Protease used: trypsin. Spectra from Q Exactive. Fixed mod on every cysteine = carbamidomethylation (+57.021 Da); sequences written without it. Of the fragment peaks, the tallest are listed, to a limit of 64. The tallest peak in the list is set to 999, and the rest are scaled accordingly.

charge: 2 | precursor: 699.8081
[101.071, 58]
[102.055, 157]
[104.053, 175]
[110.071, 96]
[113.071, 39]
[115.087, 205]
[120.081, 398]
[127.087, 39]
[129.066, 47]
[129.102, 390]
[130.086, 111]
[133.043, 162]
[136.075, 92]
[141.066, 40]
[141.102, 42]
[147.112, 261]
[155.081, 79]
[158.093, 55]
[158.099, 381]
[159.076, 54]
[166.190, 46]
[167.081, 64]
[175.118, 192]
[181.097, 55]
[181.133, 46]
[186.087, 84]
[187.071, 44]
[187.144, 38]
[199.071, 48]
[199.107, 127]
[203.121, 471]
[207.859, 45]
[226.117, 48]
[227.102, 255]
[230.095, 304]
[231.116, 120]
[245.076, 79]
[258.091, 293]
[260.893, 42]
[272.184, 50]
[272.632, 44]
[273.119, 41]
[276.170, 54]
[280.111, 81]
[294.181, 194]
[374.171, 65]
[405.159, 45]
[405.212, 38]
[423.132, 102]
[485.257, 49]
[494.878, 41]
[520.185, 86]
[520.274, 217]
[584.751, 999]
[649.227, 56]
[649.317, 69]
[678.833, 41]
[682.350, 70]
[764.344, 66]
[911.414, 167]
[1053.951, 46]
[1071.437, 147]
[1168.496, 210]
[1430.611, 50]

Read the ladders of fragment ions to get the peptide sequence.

Precursor at m/z 699.8081 and 2+, hence neutral mass 1397.602 Da.

y-ion ladder, read starting at the C-terminus, from H2O plus a proton (19.018):
y1 147.112: +128.094 = K
y2 294.181: +147.069 = F
y4 520.274: +226.093 = a gap that may be E + P (this step gives no order)
y5 649.317: +129.043 = E
y6 764.344: +115.027 = D
y7 911.414: +147.070 = F
y8 1071.437: +160.023 = C(+57.02)
y9 1168.496: +97.059 = P
The whole peptide (MH+) lies 230.11 above the last y ion, matching a gap that may be M + V (this step gives no order)

So far the sequence reads [230.11 Da]PCFDE[226.093 Da]FK, with masses in place of the unread parts.

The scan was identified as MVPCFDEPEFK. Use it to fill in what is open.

MV weighs 230.109, for the gap of 230.11.
PE weighs 226.095, for the gap of 226.093.
Whole peptide: calculated 1397.600 Da, measured 1397.602.

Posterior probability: 99%
Explained peaks:
584.751  y9++
203.121  a2
120.081  imm(F)
129.102  y1-H2O
230.095  internal PC-CO
258.091  internal PC
147.112  y1
227.102  internal EP
520.274  y4
1168.496  y9
294.181  y2
104.053  imm(M)
911.414  y7
133.043  imm(C(cam))
102.055  imm(E)
1071.437  y8
199.107  internal EP-CO
231.116  b2
130.086  y1-NH3
423.132  internal CFD
520.185  internal PCFD
245.076  internal DE
649.317  y5
764.344  y6
374.171  internal PEF
649.227  internal PCFDE
276.170  y2-H2O
405.159  internal PCF
405.212  y3-H2O